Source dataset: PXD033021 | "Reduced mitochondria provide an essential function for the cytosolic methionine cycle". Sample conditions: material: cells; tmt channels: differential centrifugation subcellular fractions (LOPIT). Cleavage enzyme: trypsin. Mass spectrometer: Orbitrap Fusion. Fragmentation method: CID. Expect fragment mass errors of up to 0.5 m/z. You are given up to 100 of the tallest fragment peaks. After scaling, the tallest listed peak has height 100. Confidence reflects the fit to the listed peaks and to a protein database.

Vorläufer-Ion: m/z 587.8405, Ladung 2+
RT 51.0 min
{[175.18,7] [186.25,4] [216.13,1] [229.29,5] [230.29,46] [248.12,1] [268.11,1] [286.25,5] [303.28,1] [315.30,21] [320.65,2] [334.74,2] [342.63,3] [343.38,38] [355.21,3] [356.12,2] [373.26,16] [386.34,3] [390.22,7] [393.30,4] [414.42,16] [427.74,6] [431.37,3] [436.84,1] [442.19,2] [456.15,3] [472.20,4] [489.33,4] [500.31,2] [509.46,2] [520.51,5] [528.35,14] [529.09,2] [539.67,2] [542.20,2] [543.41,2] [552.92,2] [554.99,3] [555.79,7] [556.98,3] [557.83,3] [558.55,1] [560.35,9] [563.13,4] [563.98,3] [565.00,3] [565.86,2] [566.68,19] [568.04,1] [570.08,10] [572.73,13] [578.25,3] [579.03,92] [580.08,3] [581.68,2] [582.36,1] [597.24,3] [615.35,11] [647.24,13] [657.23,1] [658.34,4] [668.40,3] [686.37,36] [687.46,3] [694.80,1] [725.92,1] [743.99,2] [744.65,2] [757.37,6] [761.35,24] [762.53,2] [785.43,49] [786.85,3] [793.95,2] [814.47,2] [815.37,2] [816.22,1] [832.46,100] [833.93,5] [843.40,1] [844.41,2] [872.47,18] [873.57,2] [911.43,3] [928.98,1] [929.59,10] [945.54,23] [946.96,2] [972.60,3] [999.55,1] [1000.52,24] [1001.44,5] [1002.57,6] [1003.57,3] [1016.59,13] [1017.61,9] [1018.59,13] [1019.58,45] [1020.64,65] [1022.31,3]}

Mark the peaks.
175.18: y1+; 390.22: y4+; 489.33: y5+; 560.35: y6+; 647.24: y7+; 761.35: y8+; 832.46: y9+; 343.38: b1+; 414.42: b2+; 528.35: b3+; 615.35: b4+; 686.37: b5+; 785.43: b6+; 872.47: b7+; 929.59: b8+; 1000.52: b9+; 373.26: y4-NH3+; 472.20: y5-NH3+; 815.37: y9-NH3+; 668.40: b5-H2O+; 911.43: b8-H2O+; 315.30: a1+; 386.34: a2+; 972.60: a9+; 579.03: parent-H2O++; 687.46: b5+ 13C; 762.53: y8+ 13C; 816.22: y9-NH3+ 13C; 873.57: b7+ 13C; 1001.44: b9+ 13C

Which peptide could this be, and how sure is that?
[TMT6plex]-IANSAVSGAR
Conf.: 0.99
Could also be: none